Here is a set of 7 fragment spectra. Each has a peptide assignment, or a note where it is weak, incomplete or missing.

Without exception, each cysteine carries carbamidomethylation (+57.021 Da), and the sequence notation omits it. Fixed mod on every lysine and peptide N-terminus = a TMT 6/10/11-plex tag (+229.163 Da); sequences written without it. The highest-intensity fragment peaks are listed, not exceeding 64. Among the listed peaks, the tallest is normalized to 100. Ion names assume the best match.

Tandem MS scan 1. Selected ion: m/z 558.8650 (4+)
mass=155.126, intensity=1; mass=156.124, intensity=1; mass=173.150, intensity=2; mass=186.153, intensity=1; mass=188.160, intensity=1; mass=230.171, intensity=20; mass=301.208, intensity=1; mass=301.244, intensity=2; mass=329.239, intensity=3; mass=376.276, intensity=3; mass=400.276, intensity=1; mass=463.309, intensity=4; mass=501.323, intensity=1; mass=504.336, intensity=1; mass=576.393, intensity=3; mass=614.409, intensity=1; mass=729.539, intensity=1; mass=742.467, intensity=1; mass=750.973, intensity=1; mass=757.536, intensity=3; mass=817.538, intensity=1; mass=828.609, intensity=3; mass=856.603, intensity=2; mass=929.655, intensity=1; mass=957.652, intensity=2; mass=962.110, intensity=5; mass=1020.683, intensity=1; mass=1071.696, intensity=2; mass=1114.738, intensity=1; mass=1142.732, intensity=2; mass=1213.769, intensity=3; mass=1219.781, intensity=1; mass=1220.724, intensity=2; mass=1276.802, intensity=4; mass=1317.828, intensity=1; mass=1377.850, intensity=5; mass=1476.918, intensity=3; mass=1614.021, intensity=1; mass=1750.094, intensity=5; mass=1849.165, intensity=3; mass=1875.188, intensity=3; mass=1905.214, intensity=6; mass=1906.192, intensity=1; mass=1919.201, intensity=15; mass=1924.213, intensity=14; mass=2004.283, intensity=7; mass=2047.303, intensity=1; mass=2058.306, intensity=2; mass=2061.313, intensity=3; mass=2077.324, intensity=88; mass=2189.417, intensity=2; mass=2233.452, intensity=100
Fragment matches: none made
Leading candidate: no reliable match

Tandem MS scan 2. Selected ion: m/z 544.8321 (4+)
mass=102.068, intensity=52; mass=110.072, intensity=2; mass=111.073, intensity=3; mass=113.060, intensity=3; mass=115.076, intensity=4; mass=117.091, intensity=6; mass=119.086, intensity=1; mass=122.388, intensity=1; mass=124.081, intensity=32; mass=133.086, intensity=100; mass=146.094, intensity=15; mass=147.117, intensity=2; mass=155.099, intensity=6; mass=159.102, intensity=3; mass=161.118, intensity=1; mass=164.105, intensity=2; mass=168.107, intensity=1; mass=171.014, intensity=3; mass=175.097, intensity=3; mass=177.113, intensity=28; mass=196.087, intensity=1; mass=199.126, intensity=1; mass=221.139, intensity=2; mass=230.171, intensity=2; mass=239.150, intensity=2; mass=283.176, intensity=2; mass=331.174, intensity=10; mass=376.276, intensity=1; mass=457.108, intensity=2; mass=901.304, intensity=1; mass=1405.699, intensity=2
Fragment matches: none made
Leading candidate: no peptide assigned

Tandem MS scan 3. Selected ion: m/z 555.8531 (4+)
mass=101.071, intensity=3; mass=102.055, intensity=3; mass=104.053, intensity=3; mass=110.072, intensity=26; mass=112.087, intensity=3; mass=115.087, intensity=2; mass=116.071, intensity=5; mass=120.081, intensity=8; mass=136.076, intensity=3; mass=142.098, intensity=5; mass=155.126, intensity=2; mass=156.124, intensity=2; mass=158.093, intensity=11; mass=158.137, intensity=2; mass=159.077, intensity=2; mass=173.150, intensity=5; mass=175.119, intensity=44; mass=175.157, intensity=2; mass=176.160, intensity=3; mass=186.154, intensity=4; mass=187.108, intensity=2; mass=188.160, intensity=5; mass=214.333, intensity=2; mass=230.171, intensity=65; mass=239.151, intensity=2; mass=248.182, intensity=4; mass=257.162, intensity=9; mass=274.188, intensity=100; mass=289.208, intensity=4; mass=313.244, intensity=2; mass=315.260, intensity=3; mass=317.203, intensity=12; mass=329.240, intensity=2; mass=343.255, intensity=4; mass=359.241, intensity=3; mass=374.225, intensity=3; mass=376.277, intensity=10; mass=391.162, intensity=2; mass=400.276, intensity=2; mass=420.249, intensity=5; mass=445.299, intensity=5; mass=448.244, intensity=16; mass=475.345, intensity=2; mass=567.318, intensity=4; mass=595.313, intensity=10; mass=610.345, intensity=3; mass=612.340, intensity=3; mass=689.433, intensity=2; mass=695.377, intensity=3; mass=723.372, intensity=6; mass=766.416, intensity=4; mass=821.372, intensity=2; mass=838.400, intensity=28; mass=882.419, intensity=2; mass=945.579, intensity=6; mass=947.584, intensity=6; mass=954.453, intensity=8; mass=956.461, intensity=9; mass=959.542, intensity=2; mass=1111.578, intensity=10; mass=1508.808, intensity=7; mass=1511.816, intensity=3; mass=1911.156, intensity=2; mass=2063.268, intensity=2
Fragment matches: none made
Leading candidate: no confident match

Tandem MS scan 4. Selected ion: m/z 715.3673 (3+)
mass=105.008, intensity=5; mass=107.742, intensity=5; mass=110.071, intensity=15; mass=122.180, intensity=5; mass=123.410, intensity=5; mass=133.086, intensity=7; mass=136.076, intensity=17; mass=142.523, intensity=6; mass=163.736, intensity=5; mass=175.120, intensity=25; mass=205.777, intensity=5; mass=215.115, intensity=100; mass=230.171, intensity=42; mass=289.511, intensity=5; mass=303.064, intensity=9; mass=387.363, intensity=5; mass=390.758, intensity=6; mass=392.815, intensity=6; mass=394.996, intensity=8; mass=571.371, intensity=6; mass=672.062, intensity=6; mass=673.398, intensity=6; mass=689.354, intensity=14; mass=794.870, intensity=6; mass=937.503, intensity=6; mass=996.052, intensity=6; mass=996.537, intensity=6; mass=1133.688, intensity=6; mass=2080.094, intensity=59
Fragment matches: none made
Leading candidate: none found

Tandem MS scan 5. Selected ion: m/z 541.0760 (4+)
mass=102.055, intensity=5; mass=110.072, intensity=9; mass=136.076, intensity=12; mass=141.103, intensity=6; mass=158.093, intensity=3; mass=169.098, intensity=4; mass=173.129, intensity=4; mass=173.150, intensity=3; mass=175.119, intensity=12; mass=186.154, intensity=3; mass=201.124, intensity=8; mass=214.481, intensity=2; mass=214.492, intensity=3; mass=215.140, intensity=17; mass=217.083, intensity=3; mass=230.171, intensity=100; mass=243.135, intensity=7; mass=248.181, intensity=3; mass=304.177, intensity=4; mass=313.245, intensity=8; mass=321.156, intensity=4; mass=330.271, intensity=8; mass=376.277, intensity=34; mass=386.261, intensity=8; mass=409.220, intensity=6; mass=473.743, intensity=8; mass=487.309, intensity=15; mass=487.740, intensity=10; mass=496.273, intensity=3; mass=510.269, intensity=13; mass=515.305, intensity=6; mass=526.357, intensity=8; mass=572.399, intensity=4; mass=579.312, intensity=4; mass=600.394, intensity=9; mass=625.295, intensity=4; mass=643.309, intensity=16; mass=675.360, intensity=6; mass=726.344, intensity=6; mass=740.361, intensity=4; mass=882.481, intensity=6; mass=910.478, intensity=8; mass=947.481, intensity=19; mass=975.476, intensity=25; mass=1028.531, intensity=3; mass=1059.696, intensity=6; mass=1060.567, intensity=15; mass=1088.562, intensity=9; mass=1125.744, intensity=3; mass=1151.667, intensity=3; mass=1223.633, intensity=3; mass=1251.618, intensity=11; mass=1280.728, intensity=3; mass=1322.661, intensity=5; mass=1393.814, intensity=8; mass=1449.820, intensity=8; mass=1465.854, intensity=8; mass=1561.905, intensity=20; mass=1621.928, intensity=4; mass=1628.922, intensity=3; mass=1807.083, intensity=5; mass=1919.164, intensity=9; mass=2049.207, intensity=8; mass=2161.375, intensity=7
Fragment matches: none made
Leading candidate: unidentified

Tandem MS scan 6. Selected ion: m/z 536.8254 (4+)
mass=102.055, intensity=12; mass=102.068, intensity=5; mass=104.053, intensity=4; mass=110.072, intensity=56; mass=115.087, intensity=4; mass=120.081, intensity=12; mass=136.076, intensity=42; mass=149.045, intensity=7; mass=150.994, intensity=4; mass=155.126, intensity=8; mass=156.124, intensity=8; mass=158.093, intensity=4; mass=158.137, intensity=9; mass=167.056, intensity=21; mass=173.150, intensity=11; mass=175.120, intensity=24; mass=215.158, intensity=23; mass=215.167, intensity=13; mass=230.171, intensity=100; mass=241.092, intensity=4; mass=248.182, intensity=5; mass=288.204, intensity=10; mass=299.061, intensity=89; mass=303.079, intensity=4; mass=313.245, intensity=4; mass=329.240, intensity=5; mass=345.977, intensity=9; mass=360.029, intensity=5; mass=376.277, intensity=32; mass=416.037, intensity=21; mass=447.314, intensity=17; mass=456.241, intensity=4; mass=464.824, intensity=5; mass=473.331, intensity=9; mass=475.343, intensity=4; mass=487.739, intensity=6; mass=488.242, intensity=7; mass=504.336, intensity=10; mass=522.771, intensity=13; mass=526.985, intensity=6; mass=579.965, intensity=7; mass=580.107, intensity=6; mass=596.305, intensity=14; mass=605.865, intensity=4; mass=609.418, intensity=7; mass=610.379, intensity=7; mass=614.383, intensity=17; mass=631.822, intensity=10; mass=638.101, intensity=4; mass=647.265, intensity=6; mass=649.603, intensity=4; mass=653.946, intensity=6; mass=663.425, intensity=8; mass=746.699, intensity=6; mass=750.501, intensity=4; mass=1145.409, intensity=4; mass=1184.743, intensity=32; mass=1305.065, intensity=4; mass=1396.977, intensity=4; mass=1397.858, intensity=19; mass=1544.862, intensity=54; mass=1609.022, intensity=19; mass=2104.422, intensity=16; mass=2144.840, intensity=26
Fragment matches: 230.171 (cleaved tag); 110.072 (H immonium); 136.076 (Y immonium); 1184.743 (b7); 376.277 (y1); 1397.858 (b9); 447.314 (y2); 610.379 (y3)
Leading candidate: AGQKLIDVNHYAK, 70%; alternatively other, 30%

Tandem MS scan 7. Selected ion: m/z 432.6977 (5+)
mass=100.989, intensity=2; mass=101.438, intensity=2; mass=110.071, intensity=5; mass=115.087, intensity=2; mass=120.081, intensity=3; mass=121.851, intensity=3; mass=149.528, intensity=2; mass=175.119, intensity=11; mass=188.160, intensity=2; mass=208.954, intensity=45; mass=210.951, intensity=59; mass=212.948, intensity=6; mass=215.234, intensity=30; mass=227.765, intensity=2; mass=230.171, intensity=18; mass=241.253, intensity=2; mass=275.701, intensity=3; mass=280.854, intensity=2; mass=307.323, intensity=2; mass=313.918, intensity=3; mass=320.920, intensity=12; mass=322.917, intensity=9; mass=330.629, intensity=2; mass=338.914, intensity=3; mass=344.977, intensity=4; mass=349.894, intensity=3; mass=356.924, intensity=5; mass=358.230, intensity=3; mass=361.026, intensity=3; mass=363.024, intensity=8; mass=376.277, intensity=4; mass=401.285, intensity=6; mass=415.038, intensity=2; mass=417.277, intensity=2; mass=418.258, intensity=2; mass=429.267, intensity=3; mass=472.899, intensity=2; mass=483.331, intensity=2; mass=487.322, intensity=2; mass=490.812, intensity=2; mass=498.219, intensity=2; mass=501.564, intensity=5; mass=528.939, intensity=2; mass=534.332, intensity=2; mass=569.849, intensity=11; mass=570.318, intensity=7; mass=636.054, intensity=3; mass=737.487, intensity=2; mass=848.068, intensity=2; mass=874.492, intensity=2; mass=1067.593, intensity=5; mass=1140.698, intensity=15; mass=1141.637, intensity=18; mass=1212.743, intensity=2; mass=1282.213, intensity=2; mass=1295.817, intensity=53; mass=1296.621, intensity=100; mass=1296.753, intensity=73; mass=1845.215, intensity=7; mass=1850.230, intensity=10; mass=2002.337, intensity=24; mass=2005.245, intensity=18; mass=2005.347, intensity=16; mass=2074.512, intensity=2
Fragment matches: none made
Leading candidate: no confident match

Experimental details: This one is from Homo sapiens. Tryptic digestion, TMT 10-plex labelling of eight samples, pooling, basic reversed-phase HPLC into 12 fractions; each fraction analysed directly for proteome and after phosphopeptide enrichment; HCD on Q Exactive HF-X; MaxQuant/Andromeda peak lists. Digested with trypsin. Measurements were performed with Q Exactive HF-X as the instrument. Charge deconvolution was applied to those fragments whose charge was readable.